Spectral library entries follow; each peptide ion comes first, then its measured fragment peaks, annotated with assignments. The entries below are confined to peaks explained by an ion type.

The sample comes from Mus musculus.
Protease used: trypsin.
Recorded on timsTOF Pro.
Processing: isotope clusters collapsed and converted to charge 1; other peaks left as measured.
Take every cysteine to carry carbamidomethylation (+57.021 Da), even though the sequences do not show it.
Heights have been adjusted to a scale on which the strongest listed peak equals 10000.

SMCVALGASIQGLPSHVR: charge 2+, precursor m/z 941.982
  331.145 (rel. 250) <int(CVA)>
  379.108 (rel. 479) <b3>
  478.178 (rel. 516) <b4>
  521.223 (rel. 107) <a5>
  531.203 (rel. 272) <b5-H2O>
  549.215 (rel. 930) <b5>
  595.328 (rel. 1694) <y5>
  662.304 (rel. 187) <b6>
  719.318 (rel. 151) <b7>
  765.436 (rel. 603) <y7>
  893.494 (rel. 800) <y8>
  1006.578 (rel. 380) <y9>
  1093.614 (rel. 673) <y10>
  1164.643 (rel. 447) <y11>
  1221.665 (rel. 1309) <y12>
  1334.746 (rel. 239) <y13>
  1405.791 (rel. 192) <y14>
  1504.841 (rel. 137) <y15>
  1882.956 (rel. 10000) <p>
Est. probability: 99%

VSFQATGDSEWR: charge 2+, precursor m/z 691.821
  276.133 (rel. 1076) <int(FQ)>
  316.164 (rel. 861) <b3-H2O>
  334.176 (rel. 925) <b3>
  361.198 (rel. 485) <y2>
  363.165 (rel. 1271) <int(SFQ)>
  434.203 (rel. 534) <int(SFQA)>
  434.240 (rel. 473) <a4>
  462.232 (rel. 521) <b4>
  490.236 (rel. 513) <y3>
  516.228 (rel. 1628) <y9-H2O²⁺>
  533.270 (rel. 1373) <b5>
  577.273 (rel. 1781) <y4>
  633.281 (rel. 300) <y11-H2O²⁺>
  749.319 (rel. 5137) <y6>
  850.366 (rel. 9365) <y7>
  903.394 (rel. 315) <y8-H2O>
  921.404 (rel. 10000) <y8>
  1031.459 (rel. 221) <y9-H2O>
  1032.436 (rel. 998) <y9-NH3>
  1049.465 (rel. 3352) <y9>
  1179.506 (rel. 1757) <y10-NH3>
  1196.531 (rel. 2305) <y10>
  1266.533 (rel. 650) <y11-NH3>
  1283.563 (rel. 385) <y11>
Est. probability: 99%

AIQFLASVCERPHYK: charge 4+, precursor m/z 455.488
  276.134 (rel. 1541) <int(QF)>
  310.175 (rel. 1732) <y2>
  313.184 (rel. 1917) <b3>
  389.215 (rel. 1525) <int(IQF)>
  460.256 (rel. 1862) <b4>
  486.718 (rel. 592) <y7-NH3²⁺>
  495.234 (rel. 3789) <y7²⁺>
  544.279 (rel. 1069) <y4>
  671.338 (rel. 1183) <y11-H2O²⁺>
  700.390 (rel. 1025) <y5>
  744.873 (rel. 471) <y12-H2O²⁺>
  829.427 (rel. 1025) <y6>
  972.440 (rel. 794) <y7-NH3>
  989.457 (rel. 3743) <y7>
  1088.530 (rel. 3281) <y8>
  1175.559 (rel. 9697) <y9>
  1229.580 (rel. 1227) <y10-NH3>
  1246.594 (rel. 10000) <y10>
  1359.677 (rel. 2269) <y11>
Est. probability: 99%

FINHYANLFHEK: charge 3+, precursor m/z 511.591
  233.164 (rel. 1553) <a2>
  258.142 (rel. 2766) <y2-H2O>
  349.150 (rel. 845) <int(YAN)>
  413.213 (rel. 5035) <y3>
  560.283 (rel. 7050) <y4>
  628.291 (rel. 4977) <y10-NH3²⁺>
  636.807 (rel. 4107) <y10²⁺>
  673.365 (rel. 6092) <y5>
  746.361 (rel. 3255) <b6>
  787.410 (rel. 4556) <y6>
  832.409 (rel. 1742) <a7>
  858.444 (rel. 9017) <y7>
  860.401 (rel. 5865) <b7>
  1004.479 (rel. 1077) <y8-NH3>
  1021.509 (rel. 10000) <y8>
  1158.569 (rel. 804) <y9>
  1385.698 (rel. 5890) <y11>
  1532.760 (rel. 4995) <p>
Est. probability: 99%